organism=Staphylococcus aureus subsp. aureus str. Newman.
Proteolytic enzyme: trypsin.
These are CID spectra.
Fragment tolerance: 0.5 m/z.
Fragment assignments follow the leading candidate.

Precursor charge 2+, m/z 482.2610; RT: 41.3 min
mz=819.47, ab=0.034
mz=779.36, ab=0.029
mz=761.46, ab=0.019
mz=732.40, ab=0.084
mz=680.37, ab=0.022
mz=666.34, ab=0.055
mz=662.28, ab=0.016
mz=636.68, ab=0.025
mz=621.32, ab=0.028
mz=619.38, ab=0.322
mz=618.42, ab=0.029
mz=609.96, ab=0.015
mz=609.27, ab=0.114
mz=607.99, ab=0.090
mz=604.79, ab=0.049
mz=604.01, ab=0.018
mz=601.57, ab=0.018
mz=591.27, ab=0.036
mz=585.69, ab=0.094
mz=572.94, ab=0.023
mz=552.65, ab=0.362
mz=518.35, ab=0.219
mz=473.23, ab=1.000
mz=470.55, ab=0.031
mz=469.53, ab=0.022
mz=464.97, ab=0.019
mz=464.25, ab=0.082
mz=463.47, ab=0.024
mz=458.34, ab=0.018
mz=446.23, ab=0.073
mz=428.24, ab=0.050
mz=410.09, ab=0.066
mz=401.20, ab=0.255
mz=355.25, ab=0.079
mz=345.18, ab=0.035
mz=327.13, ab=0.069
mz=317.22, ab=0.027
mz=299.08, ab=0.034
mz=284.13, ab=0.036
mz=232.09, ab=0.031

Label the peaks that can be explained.
y2 at 284.13, y3 at 355.25, y4 at 518.35, y5 at 619.38, y6 at 732.40, y7 at 819.47, b3 at 232.09, b4 at 345.18, b5 at 446.23, b6 at 609.27, b7 at 680.37, b8 at 779.36, y7-H2O++ at 401.20, b4-H2O at 327.13, b5-H2O at 428.24, b6-H2O at 591.27, b7-H2O at 662.28, b8-H2O at 761.46, a4 at 317.22, prec-H2O++ at 473.23

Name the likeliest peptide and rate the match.
SGSLTYAVR(+10.01)
Conf.: confident

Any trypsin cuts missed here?
None present.